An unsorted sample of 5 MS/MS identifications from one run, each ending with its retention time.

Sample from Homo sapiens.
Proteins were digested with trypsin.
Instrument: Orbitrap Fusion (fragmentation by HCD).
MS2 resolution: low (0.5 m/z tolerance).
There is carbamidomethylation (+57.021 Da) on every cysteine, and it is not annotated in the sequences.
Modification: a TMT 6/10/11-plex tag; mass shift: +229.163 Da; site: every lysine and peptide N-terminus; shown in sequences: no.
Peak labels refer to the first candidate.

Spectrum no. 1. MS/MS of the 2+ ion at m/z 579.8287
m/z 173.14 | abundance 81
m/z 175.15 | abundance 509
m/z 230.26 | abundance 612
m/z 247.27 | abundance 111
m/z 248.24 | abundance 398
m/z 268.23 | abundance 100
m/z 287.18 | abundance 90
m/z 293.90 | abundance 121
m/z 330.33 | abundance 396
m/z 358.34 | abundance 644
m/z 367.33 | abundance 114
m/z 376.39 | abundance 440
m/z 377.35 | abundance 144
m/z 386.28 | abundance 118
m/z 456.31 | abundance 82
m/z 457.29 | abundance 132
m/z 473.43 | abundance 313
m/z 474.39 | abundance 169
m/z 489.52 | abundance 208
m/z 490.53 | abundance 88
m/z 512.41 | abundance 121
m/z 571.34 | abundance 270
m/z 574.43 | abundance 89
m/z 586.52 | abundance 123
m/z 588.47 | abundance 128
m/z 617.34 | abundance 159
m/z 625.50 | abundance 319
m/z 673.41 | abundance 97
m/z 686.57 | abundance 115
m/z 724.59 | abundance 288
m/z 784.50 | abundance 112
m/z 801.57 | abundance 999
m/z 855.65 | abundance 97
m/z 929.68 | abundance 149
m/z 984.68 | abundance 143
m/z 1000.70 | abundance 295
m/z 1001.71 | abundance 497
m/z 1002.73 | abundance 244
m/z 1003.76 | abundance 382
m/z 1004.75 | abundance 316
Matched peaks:
* 175.15 = y1
* 801.57 = y7
* 358.34 = b1
* 512.41 = b3
* 625.50 = b4
* 724.59 = b5
* 855.65 = b6
* 984.68 = b7
* 287.18 = y2-NH3
* 686.57 = y6-H2O
* 784.50 = y7-NH3
* 330.33 = a1
Leading candidate: QPGLVMER - 98%
Eluted at 25.3 min

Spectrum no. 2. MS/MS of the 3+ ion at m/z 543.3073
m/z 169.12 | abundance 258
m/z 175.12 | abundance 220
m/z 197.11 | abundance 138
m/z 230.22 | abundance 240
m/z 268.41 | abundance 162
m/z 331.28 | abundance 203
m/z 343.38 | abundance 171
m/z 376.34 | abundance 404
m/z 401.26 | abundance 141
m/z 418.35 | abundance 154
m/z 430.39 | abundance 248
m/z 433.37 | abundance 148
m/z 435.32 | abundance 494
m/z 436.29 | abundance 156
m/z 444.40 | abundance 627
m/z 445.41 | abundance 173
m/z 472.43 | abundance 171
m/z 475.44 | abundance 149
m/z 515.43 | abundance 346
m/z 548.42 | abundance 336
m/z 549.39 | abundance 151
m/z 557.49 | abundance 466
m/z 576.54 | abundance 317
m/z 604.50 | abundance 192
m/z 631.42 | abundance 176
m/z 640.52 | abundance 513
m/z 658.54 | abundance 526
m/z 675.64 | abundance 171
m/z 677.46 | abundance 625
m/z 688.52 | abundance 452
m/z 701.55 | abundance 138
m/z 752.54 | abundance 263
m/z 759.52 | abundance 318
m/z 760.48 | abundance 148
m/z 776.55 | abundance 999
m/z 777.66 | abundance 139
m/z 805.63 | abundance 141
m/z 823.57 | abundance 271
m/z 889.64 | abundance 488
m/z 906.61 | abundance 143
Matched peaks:
* 175.12 = y1
* 435.32 = y3
* 548.42 = y4
* 752.54 = y6
* 823.57 = y7
* 331.28 = b1
* 444.40 = b2
* 557.49 = b3
* 658.54 = b4
* 805.63 = b5
* 418.35 = y3-NH3
* 677.46 = y5-H2O
* 640.52 = b4-H2O or y11-H2O(2+)
* 436.29 = y3 M+1
* 445.41 = b2 M+1
* 549.39 = y4 M+1
Leading candidate: TLITFAGM(ox)IPYR - 99%
Eluted at 94.2 min

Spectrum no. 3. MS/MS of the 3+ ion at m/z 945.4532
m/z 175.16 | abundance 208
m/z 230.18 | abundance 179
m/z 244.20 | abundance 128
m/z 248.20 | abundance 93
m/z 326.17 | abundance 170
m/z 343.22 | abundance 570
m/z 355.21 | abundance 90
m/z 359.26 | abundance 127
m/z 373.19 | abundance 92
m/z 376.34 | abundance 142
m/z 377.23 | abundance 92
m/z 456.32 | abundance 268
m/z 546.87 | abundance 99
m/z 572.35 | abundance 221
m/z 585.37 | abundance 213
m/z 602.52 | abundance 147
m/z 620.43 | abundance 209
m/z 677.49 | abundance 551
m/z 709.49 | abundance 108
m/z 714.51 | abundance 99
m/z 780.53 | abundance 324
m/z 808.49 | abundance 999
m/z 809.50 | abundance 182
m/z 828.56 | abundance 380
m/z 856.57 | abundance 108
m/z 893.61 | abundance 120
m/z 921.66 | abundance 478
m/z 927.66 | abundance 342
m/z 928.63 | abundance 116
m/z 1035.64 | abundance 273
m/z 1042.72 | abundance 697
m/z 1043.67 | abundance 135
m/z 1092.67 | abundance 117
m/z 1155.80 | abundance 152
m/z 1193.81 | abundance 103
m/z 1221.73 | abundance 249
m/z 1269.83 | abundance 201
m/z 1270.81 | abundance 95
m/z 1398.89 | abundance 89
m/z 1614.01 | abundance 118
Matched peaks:
* 175.16 = y1
* 343.22 = y3
* 456.32 = y4
* 585.37 = y5
* 714.51 = y6
* 828.56 = y7
* 927.66 = y8
* 1042.72 = y9
* 1155.80 = y10
* 1269.83 = y11
* 1398.89 = y12
* 1614.01 = y14
* 359.26 = b1
* 620.43 = b3
* 677.49 = b4
* 808.49 = b5
* 921.66 = b6
* 1035.64 = b7
* 1092.67 = b8
* 546.87 = b8(2+)
* 1221.73 = b9
* 326.17 = y3-NH3
* 602.52 = b3-H2O
* 780.53 = a5
* 893.61 = a6
* 1193.81 = a9
* 809.50 = b5 M+1
* 928.63 = y8 M+1
* 1043.67 = y9 M+1
* 1270.81 = y11 M+1
Leading candidate: EFNGMINGETNENIDVNEELPAR - 99%
Eluted at 84.9 min

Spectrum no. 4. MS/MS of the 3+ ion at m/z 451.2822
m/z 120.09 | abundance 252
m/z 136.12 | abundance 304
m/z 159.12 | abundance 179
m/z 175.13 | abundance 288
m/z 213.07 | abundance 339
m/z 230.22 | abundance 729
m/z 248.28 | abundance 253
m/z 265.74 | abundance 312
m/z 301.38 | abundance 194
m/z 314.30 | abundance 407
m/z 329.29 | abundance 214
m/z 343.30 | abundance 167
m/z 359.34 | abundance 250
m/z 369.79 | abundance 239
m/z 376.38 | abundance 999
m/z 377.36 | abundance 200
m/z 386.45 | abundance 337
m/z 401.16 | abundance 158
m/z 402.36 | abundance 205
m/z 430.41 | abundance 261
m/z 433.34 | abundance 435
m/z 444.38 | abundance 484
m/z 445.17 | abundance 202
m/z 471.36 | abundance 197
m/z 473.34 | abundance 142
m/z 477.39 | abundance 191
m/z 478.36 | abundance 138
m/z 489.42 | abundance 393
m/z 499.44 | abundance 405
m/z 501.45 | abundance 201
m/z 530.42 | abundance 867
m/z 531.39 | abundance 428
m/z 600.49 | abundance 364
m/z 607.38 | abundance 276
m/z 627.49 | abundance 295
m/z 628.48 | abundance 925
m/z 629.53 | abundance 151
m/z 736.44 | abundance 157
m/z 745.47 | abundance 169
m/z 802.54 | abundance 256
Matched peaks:
* 376.38 = y1
* 433.34 = y2
* 530.42 = y3
* 265.74 = y3(2+)
* 627.49 = y4
* 314.30 = y4(2+)
* 329.29 = b1
* 386.45 = b2
* 499.44 = b3
* 628.48 = b4
* 359.34 = y1-NH3
* 301.38 = a1
* 471.36 = a3
* 377.36 = y1 M+1
* 629.53 = b4 M+1
Leading candidate: VGLEPPPGK - 99%
Eluted at 45.0 min

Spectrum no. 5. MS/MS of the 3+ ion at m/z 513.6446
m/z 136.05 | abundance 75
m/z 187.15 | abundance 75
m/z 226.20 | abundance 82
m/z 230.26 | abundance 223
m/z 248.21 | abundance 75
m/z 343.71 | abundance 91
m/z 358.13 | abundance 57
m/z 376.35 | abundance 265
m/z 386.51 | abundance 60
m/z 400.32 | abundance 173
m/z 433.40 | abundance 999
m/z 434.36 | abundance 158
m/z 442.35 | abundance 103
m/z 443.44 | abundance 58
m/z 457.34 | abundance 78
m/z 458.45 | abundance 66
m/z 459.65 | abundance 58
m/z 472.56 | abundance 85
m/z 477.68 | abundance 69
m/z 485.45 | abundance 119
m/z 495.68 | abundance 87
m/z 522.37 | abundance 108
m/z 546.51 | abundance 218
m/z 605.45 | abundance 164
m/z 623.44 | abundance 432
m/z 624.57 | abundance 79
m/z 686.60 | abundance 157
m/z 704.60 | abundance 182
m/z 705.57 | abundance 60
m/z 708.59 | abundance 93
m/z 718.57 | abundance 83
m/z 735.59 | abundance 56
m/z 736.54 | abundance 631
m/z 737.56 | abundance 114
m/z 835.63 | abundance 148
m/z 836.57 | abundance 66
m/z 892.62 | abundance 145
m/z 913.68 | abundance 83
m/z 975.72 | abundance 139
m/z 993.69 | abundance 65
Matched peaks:
* 376.35 = y1
* 433.40 = y2
* 546.51 = y3
* 704.60 = y5
* 522.37 = b2
* 623.44 = b3
* 736.54 = b4
* 835.63 = b5
* 892.62 = b6
* 993.69 = b7
* 686.60 = y5-H2O
* 605.45 = b3-H2O
* 718.57 = b4-H2O
* 975.72 = b7-H2O
* 708.59 = a4
* 136.05 = imm(Y)
* 434.36 = y2 M+1
* 624.57 = b3 M+1
* 705.57 = y5 M+1
* 737.56 = b4 M+1
* 836.57 = b5 M+1
Leading candidate: YETLVGTIGK - 99%
Eluted at 75.1 min